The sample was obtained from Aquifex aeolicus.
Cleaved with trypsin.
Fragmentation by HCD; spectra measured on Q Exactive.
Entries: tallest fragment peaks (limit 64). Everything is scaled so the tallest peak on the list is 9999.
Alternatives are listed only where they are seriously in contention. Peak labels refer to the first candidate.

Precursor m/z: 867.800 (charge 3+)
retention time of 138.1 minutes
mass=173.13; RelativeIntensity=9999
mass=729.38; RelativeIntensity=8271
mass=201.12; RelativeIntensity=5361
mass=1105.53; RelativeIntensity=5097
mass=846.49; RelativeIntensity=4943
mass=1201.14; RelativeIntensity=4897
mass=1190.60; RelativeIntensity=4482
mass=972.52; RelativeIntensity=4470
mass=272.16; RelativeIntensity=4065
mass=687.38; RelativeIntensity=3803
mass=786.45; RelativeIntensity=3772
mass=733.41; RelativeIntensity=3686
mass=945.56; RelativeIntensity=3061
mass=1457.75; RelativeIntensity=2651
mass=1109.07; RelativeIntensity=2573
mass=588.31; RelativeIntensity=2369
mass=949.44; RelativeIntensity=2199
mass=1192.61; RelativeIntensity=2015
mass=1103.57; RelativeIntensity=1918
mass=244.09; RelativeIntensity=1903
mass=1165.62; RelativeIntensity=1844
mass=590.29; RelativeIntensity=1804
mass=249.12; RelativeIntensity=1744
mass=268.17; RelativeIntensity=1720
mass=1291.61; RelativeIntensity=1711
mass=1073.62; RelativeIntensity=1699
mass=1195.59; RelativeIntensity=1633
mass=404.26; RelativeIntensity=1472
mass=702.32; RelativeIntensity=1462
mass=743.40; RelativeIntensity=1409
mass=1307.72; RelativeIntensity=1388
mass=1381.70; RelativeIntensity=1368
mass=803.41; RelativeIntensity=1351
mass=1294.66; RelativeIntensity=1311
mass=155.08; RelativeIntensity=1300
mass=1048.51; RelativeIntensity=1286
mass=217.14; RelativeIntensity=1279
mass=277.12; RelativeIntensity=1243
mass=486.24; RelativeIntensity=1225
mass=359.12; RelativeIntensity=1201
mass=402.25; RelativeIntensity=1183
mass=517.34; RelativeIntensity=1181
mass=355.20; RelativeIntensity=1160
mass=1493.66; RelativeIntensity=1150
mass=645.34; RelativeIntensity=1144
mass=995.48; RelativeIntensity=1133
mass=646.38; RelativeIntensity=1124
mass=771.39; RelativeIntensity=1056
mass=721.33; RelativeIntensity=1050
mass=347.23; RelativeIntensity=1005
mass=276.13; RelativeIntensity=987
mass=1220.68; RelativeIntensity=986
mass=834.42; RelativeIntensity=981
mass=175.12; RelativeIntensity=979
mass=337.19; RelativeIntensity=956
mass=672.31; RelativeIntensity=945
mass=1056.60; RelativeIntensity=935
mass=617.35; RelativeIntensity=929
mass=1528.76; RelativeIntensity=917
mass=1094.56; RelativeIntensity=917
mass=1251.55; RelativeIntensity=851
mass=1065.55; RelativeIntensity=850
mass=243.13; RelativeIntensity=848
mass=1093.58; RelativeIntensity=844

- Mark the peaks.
  347.23 y3 | 404.26 y4 | 517.34 y5 | 646.38 y6 | 733.41 y7 | 846.49 y8 | 945.56 y9 | 1073.62 y10 | 1220.68 y11 | 1307.72 y12 | 1065.55 y19^2 | 1109.07 y20^2 | 1165.62 y21^2 | 1201.14 y22^2 | 201.12 b2 | 272.16 b3 | 743.40 b7 | 1195.59 b11 | 1294.66 b12 | 1381.70 b13 | 1528.76 b14 | 1056.60 y10-NH3 | 1192.61 y22-NH3^2 | 173.13 a2 | 243.13 int. EL | 276.13 int. FQ

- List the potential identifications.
  TVALSDRPPEEVSFQVLSELGSIK 0.99

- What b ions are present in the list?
  b2, b3, b7, b11, b12, b13 and b14.

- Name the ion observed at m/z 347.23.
  m/z 347.23 is y3: the last 3 residues (SIK), charge 1+.

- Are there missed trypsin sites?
  No missed sites.